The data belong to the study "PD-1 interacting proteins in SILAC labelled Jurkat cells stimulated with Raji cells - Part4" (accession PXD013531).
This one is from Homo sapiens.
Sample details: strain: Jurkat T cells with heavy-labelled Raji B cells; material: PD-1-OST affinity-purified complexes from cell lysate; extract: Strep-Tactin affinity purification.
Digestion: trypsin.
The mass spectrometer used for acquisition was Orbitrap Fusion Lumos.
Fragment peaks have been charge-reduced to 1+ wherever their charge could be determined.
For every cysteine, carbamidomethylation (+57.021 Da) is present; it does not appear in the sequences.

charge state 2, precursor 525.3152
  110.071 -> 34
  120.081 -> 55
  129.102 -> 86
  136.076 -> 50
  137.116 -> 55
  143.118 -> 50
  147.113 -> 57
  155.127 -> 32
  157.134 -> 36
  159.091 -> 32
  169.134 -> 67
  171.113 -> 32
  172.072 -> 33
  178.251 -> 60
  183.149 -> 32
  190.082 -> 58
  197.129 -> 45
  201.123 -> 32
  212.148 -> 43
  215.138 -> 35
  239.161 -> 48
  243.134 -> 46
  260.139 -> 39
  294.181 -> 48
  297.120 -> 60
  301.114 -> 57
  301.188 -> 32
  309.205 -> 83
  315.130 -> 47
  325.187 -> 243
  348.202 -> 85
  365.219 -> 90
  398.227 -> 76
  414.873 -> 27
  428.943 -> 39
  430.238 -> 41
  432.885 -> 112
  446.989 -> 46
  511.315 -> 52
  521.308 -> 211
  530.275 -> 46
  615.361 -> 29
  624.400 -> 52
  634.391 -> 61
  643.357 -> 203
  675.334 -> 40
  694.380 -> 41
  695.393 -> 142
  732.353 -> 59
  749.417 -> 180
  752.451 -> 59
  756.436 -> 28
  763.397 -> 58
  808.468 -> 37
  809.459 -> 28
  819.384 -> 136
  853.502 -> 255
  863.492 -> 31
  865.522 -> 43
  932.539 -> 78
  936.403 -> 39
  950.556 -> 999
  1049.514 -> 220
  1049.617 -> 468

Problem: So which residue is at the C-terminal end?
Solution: K, that is, lysine.

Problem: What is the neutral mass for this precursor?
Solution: (m/z − 1.00728) × 2 = 1048.616 Da.

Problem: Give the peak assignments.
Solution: 155.127 y1 +K[Label:13C(6)15N(2)]; 212.148 y2 +G; 398.227 y3 +W; 511.315 y4 +I; 624.400 y5 +I; 752.451 y6 +Q; 853.502 y7 +T; 950.556 y8 +P; 197.129 b2 +VP; 137.116 y1-H2O; 932.539 y8-H2O; 521.308 b5-H2O; 634.391 b6-H2O; 169.134 a2; 1049.617 prec; 159.091 W immonium

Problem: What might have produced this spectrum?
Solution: VPTQIIWGK[Label:13C(6)15N(2)]
Certainty: very high, 99%

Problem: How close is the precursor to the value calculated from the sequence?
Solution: Calc. m/z 525.3153, error -0.2 ppm.

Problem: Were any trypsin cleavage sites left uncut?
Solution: Count: 0.

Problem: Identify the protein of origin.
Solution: Monoacylglycerol lipase ABHD6 (ABHD6, Q9BV23), residues 268 to 276.